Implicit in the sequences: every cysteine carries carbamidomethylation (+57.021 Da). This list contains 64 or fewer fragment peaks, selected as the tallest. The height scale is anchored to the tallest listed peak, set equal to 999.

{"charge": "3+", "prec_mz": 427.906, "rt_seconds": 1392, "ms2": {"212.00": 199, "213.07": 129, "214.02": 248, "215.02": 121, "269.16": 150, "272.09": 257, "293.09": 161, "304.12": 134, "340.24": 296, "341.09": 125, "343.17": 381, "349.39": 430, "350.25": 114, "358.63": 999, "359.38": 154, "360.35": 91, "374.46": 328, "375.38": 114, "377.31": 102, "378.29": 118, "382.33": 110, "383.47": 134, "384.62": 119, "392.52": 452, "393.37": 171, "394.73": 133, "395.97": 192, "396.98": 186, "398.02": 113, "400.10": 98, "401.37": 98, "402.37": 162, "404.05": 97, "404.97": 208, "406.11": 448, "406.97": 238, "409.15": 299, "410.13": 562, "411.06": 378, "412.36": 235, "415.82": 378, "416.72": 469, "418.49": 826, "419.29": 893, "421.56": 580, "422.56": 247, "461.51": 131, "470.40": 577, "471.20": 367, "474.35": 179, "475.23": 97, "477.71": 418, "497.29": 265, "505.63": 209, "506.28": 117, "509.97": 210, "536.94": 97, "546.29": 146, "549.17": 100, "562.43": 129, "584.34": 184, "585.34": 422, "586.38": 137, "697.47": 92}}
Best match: RPGSVSLNQAPR [0.99]
Theoretical neutral mass: 1280.6949 Da
Intensity explained: 21%
Cleavages seen: 6 of 11
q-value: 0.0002
Matched peaks:
ion	m/z
y2	272.09
y3	343.17
y4	471.20
y5	585.34
b5	497.29
b6	584.34
b7++	349.39
b8++	406.11
b9++	470.40
y5 iso1	586.38

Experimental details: The sample was digested using trypsin. Spectra were acquired by CID fragmentation. Fragments were measured at unit resolution, so match them within 0.5 m/z.